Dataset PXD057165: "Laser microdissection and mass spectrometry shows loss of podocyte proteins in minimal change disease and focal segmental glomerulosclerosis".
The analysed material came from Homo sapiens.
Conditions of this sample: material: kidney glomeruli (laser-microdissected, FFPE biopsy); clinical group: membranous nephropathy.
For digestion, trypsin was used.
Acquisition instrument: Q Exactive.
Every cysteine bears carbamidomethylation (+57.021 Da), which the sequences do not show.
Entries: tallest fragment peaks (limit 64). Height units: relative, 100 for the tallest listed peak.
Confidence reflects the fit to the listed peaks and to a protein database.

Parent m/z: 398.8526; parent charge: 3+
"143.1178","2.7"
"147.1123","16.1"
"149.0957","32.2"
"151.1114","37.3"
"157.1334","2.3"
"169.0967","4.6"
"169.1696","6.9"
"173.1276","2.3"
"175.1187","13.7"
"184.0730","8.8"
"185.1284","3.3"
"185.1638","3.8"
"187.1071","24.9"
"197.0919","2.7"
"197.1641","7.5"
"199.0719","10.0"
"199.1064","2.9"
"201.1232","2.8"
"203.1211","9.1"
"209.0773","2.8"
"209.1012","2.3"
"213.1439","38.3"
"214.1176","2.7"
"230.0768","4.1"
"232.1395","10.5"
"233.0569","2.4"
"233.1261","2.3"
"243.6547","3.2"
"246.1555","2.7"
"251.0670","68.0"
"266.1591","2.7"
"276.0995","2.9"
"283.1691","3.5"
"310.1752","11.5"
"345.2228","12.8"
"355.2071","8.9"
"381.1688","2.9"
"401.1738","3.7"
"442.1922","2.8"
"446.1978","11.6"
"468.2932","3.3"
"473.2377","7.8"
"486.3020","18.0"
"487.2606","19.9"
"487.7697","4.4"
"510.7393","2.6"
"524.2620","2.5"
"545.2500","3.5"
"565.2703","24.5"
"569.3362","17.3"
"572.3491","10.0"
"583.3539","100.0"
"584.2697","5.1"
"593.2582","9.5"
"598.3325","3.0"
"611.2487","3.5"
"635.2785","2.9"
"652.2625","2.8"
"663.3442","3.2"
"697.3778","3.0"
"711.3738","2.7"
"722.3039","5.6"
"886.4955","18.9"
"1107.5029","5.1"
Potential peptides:
  SSRDFEYYK	0.90
Calculated monoisotopic mass: 1193.5353 Da | Order taken from the database: R3-D4
Interpreted peaks:
"143.1178","2.7" (unassigned)
"147.1123","16.1" (y1)
"149.0957","32.2" (unassigned)
"151.1114","37.3" (unassigned)
"157.1334","2.3" (unassigned)
"169.0967","4.6" (unassigned)
"169.1696","6.9" (unassigned)
"173.1276","2.3" (unassigned)
"175.1187","13.7" (unassigned)
"184.0730","8.8" (unassigned)
"185.1284","3.3" (unassigned)
"185.1638","3.8" (unassigned)
"187.1071","24.9" (unassigned)
"197.0919","2.7" (unassigned)
"197.1641","7.5" (unassigned)
"199.0719","10.0" (unassigned)
"199.1064","2.9" (unassigned)
"201.1232","2.8" (unassigned)
"203.1211","9.1" (unassigned)
"209.0773","2.8" (unassigned)
"209.1012","2.3" (unassigned)
"213.1439","38.3" (unassigned)
"214.1176","2.7" (unassigned)
"230.0768","4.1" (unassigned)
"232.1395","10.5" (unassigned)
"233.0569","2.4" (unassigned)
"233.1261","2.3" (unassigned)
"243.6547","3.2" (unassigned)
"246.1555","2.7" (unassigned)
"251.0670","68.0" (unassigned)
"266.1591","2.7" (unassigned)
"276.0995","2.9" (unassigned)
"283.1691","3.5" (unassigned)
"310.1752","11.5" (y2)
"345.2228","12.8" (unassigned)
"355.2071","8.9" (unassigned)
"381.1688","2.9" (unassigned)
"401.1738","3.7" (unassigned)
"442.1922","2.8" (unassigned)
"446.1978","11.6" (b4)
"468.2932","3.3" (unassigned)
"473.2377","7.8" (y3)
"486.3020","18.0" (unassigned)
"487.2606","19.9" (unassigned)
"487.7697","4.4" (unassigned)
"510.7393","2.6" (y7²⁺)
"524.2620","2.5" (unassigned)
"545.2500","3.5" (y8-H2O²⁺)
"565.2703","24.5" (a5)
"569.3362","17.3" (unassigned)
"572.3491","10.0" (unassigned)
"583.3539","100.0" (unassigned)
"584.2697","5.1" (y4-H2O)
"593.2582","9.5" (b5)
"598.3325","3.0" (unassigned)
"611.2487","3.5" (unassigned)
"635.2785","2.9" (unassigned)
"652.2625","2.8" (unassigned)
"663.3442","3.2" (unassigned)
"697.3778","3.0" (unassigned)
"711.3738","2.7" (unassigned)
"722.3039","5.6" (b6)
"886.4955","18.9" (unassigned)
"1107.5029","5.1" (y8)